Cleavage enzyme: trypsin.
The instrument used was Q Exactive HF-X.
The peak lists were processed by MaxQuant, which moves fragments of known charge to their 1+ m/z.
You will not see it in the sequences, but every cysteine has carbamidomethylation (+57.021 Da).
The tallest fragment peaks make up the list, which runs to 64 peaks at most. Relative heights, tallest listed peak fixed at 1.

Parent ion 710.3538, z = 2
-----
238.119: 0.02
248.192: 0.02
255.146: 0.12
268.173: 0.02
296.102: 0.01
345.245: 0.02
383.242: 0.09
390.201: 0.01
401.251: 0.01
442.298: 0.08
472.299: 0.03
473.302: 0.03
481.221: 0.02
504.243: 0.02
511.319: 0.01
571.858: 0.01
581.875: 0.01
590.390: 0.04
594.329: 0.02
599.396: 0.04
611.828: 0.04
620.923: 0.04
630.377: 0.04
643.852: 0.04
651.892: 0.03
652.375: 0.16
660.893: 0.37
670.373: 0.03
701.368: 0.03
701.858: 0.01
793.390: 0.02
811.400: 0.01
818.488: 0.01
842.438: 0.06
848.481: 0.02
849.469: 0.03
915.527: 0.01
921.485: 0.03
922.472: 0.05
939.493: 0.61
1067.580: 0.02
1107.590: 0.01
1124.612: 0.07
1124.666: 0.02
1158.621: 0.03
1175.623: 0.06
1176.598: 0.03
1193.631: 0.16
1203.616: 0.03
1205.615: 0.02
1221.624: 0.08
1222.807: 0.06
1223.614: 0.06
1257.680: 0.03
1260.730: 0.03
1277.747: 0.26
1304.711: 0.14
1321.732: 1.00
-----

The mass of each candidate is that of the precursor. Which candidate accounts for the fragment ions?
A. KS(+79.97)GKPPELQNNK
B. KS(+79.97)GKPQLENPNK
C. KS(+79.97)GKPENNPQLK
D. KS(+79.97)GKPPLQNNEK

Option D.

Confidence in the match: 0.99
Marked peaks: b3-H3PO4 = 255.15, b2 = 296.10, b4-H3PO4 = 383.24, y3 = 390.20, b4 = 481.22, y4 = 504.24, b8-H3PO4 = 818.49, y7 = 842.44, y8-H2O = 921.49, y8-NH3 = 922.47, y8 = 939.49, y9 = 1067.58, y10-NH3 = 1107.59, y10 = 1124.61, b11-H3PO4 = 1175.62, y11-H3PO4 = 1193.63